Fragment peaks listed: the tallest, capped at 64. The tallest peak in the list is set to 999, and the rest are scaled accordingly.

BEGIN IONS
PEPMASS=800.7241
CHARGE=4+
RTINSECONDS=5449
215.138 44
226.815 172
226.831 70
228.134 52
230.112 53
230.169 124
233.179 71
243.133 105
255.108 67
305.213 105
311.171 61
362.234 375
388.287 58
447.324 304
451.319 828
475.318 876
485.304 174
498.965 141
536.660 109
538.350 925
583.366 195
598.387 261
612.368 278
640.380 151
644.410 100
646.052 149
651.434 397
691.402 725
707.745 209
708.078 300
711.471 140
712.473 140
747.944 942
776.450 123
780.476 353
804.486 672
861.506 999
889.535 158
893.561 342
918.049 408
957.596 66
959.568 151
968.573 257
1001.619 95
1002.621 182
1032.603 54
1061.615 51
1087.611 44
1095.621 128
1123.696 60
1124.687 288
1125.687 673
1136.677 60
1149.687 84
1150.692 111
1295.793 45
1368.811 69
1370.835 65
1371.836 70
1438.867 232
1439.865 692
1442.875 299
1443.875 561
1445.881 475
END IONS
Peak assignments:
- y1 +K[TMTpro], 451.319
- y2 +S, 538.350
- y3 +L, 651.434
- y4 +E, 780.476
- y5 +I, 893.561
- y8 +GSV, 1136.677
- b3^2 +[TMTpro]-TK[TMTpro]M, 485.304
- b5^2 +PV, 583.366
- b7^2 +SE, 691.402
- b8^2 +L, 747.944
- b9^2 +L, 804.486
- b10^2 +N, 861.506
- b11^2 +L, 918.049
- b12^2 +T, 968.573
- b13^2 +Q, 1032.603
- b12-H2O^2, 959.568
- b15-H2O^2, 1095.621
- internal-LT, 215.138
- internal-LN, 228.134
- internal-TQ, 230.112
- internal-EL, 243.133
- cleaved tag, 305.213
Candidate sequences:
1) [TMTpro]-TK[TMTpro]MPVSELLNLTQGSVIELSK[TMTpro] | firm
PTMs: a TMTpro tag on the N-terminus, a TMTpro tag on K2 and a TMTpro tag on K21
Theoretical neutral mass: 3198.8719 Da
Share of listed intensity explained: 48%
Bond coverage: 14 of 20
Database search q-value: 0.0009
Source protein: Flagellar motor switch protein FliN (fliN, Q6MI47)
Observed mass: 3198.867 Da

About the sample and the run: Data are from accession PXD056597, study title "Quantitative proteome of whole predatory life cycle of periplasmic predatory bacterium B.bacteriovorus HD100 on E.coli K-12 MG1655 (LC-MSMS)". Species: Bdellovibrio bacteriovorus HD100. Sample details: strain: HD100 and K-12 MG1655; material: cell pellet; genotype: wild type; medium: Ca/HEPES buffer. The sample was digested using trypsin. Recorded on Orbitrap Fusion Lumos.